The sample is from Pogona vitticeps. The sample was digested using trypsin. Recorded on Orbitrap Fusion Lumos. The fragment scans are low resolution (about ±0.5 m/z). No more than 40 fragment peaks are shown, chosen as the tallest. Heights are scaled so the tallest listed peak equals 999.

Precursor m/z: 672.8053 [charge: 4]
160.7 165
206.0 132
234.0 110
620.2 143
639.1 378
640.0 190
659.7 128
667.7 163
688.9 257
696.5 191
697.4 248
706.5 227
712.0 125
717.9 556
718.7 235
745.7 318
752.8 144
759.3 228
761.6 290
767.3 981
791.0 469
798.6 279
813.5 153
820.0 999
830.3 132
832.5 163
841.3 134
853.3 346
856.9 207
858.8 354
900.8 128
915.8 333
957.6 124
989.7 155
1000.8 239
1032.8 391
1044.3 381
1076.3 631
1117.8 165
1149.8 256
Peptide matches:
  MTSAFSSM(+15.99)DGHEDGRELDFSALLR: high, 85%
  M(+15.99)TSAFSSMDGHEDGRELDFSALLR: very low, 5%
Mods: oxidation on M8
Formula: C112H174N32O41S2
Bonds covered: 11 of 23
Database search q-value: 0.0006
Organism: Pogona vitticeps
Precursor neutral mass: 2687.192 Da
Fragment assignments, assuming the first:
m/z 160.7: b3++
m/z 639.1: y11++
m/z 659.7: y17+++
m/z 688.9: y18+++
m/z 696.5: y12++
m/z 706.5: y6
m/z 717.9: y19+++
m/z 813.5: b15++
m/z 841.3: b8-H2O
m/z 853.3: y23+++
m/z 915.8: y16++
m/z 1032.8: y18++
m/z 1076.3: y19++
m/z 1149.8: y20++